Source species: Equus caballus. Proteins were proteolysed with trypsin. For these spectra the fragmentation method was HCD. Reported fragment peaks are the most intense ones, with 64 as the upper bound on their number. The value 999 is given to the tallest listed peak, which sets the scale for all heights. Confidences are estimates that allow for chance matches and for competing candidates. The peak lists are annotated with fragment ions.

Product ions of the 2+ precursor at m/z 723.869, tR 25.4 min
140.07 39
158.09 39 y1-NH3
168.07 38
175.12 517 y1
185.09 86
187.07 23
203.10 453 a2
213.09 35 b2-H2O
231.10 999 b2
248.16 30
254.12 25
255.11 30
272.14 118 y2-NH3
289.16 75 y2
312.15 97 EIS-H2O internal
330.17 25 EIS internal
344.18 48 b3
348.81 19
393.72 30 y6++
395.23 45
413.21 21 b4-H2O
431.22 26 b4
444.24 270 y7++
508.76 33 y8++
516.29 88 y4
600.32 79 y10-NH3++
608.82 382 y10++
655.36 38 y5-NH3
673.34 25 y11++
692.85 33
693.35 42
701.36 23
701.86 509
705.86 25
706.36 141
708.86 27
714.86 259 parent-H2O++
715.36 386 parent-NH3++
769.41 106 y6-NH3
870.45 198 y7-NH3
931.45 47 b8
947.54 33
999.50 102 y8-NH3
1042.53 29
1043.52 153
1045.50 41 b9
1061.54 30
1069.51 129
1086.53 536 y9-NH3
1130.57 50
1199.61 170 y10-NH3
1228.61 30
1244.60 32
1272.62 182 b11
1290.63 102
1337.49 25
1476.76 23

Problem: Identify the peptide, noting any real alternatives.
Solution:
- TEISETNRNINR (prob. 99%)